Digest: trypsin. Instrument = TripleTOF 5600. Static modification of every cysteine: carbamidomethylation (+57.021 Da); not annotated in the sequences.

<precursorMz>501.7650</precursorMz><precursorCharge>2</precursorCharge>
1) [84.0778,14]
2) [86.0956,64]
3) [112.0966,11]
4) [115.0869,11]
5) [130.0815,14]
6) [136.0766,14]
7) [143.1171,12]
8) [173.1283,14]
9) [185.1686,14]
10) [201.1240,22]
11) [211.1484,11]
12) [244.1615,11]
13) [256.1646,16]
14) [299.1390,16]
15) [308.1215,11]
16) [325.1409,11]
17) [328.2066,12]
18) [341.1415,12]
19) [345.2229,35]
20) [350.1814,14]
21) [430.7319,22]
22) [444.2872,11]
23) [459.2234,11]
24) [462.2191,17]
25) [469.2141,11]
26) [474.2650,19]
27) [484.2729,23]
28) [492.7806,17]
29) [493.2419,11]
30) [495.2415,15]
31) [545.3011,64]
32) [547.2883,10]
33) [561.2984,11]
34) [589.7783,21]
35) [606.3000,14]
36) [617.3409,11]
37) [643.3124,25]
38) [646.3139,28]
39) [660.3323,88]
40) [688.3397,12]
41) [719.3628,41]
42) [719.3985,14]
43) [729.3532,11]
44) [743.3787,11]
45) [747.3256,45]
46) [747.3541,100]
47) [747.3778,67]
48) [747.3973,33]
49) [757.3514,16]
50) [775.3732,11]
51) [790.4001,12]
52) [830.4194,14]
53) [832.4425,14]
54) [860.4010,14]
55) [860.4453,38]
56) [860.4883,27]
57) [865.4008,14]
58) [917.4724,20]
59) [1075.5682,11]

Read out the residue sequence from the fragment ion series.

Converting the precursor at m/z 501.7650 (2+) to neutral mass gives 1001.515 Da.

Take water plus a proton (19.018) as the start and read the y series from the C-terminus:
y? 345.2229: +326.2051 = unidentified residues
y? 474.2650: +129.0421 = E
y? 545.3011: +71.0361 = A
y? 660.3323: +115.0312 = D
y? 747.3541: +87.0218 = S
y? 860.4453: +113.0912 = L/I
Step from the final y ion to the whole peptide (MH+): 142.08 = perhaps A + A

These singly charged ions give only part of the sequence: [gap 142.08]LSDAE[gap 326.2051]. Any L could be I.

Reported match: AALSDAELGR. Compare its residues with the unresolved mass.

142.08: AA, 142.074 by calculation
326.2051: LGR, 326.207 by calculation
The peptide's calculated mass is 1001.514 Da.

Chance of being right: 0.99
Assigned peaks: y7 = 747.3541, y6 = 660.3323, y5 = 545.3011, L/I immonium = 86.0956, y8 = 860.4453, y3 = 345.2229, y4 = 474.2650, b3 = 256.1646, a2 = 115.0869, y7-18 = 729.3532